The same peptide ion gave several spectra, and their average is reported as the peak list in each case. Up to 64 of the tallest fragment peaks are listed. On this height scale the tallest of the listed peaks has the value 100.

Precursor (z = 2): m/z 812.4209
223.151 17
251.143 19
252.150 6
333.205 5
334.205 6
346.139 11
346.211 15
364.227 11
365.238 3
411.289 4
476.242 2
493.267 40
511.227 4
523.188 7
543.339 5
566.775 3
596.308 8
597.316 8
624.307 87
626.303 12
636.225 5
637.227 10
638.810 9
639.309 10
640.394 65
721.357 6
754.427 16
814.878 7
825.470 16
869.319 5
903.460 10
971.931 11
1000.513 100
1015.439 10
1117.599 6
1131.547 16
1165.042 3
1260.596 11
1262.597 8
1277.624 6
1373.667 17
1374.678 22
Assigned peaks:
ion	m/z
y8	903.46
y9	1000.51
y10	1131.55
y11	1260.60
y12	1373.67
b2	251.14
b3	364.23
b4	493.27
b5	624.31
b6	721.36
b3-H2O	346.21
a2	223.15
a5	596.31
b2 iso1	252.15
y12 iso1	1374.68
Putative IDs:
1. HILEMPPMTAQVTR [0.90]
Explained intensity: 60%
Bond coverage: 5 of 13

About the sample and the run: Sample origin: Zea mays. Fragmentation was carried out by CID.